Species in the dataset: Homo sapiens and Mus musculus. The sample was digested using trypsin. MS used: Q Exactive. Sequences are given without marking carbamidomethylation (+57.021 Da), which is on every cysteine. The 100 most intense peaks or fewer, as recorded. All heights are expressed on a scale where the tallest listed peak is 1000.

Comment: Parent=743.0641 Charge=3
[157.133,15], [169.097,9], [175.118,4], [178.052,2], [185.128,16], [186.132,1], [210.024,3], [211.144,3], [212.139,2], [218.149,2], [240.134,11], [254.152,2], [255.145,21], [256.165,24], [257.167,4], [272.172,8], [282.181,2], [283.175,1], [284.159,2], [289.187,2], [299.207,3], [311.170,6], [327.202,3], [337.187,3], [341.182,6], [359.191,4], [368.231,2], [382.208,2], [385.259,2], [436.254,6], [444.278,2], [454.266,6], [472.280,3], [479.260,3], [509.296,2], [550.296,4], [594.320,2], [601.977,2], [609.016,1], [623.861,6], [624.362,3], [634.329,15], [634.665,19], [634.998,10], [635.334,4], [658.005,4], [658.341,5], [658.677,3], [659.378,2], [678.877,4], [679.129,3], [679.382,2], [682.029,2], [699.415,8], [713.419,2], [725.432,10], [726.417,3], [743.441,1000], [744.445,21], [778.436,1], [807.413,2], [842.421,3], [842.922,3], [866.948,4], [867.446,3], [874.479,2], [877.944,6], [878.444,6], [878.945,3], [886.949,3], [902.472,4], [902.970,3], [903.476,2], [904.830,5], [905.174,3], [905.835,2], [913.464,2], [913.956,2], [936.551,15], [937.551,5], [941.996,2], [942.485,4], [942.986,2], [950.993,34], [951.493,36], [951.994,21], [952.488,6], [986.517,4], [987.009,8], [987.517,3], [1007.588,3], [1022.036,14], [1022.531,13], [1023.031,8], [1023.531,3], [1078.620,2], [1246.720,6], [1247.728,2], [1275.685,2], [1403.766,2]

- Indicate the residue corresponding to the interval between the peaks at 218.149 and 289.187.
  Spacing 71.038 -> alanine (A), residue mass 71.037.

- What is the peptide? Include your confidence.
  ALAAPAAEEKEEAREKMLAAK (confidence 99%)

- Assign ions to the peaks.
  218.149 y2 +AK | 289.187 y3 +A | 509.296 y9++ | 1275.685 y11 +EE | 1403.766 y12 +K | 866.948 y15++ +AEE | 902.472 y16++ +A | 950.993 y17++ +P | 986.517 y18++ +A | 1022.036 y19++ +A | 185.128 b2 +AL | 256.165 b3 +A | 327.202 b4 +A | 913.464 b17++ | 941.996 y17-H2O++ | 942.485 y17-NH3++ | 157.133 a2 | 299.207 a4 | 240.134 AAP internal | 311.170 AAPA internal | 186.132 b2 isotope | 257.167 b3 isotope | 867.446 y15++ isotope | 902.970 y16++ isotope | 903.476 y16++ 2nd isotope | 942.986 y17-NH3++ isotope | 951.493 y17++ isotope | 951.994 y17++ 2nd isotope | 952.488 y17++ 3rd isotope | 1022.531 y19++ isotope | 1023.031 y19++ 2nd isotope | 1023.531 y19++ 3rd isotope

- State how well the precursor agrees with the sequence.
  Theoretical m/z = 743.0632, thus error = +1.2 ppm.

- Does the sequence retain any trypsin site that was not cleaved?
  The enzyme failed to cut after K10, R14 and K16, giving a count of 3.